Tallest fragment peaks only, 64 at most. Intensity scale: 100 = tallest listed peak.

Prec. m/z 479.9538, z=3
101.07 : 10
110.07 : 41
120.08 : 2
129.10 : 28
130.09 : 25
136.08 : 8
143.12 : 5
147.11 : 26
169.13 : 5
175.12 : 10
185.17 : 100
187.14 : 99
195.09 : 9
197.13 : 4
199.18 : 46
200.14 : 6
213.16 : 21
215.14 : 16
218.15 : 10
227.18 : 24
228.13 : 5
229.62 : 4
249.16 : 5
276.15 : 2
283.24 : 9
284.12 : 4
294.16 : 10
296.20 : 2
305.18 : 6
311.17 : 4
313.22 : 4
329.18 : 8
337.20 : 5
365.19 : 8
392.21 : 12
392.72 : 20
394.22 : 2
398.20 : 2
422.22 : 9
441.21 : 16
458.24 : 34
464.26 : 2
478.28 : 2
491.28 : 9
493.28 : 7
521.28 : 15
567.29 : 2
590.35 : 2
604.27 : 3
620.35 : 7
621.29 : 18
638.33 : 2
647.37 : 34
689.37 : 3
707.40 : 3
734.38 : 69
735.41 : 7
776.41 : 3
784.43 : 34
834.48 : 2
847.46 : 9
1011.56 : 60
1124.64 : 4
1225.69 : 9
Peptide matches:
#1 VITIGGIHGVVSSAK 99%
Elemental formula: C64H112N18O19
Error: +3.1 ppm
Matched intensity: 62%
Bond coverage: 11 of 14
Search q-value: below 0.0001
From protein: Sec translocon accessory complex subunit YajC (yajC, A0A0B7GY68)
Neutral mass: 1436.840 Da
Stretches of unproven order: V1-I2, G5-I7
Matched peaks: 185.17 -> a2, 187.14 -> int IT-CO, 1011.56 -> y11, 110.07 -> immonium H, 784.43 -> y8, 647.37 -> y7, 129.10 -> y1-H2O, 147.11 -> y1, 130.09 -> y1-NH3, 213.16 -> b2, 392.72 -> y8^2+, 215.14 -> int IT, 392.21 -> y4, 294.16 -> int HGV, 218.15 -> y2, 491.28 -> y5, 195.09 -> int HG, 1225.69 -> y13, 365.19 -> int GGIH, 329.18 -> int TIGG, 305.18 -> y3, 200.14 -> y2-H2O, 228.13 -> int IGG, 1124.64 -> y12, 197.13 -> int IT-H2O, 590.35 -> y6, 296.20 -> b3-H2O

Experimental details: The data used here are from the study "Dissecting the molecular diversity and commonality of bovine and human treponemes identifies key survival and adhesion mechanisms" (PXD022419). Experimental condition: material: cell pellet. Proteolysis: trypsin. These spectra were measured on Q Exactive.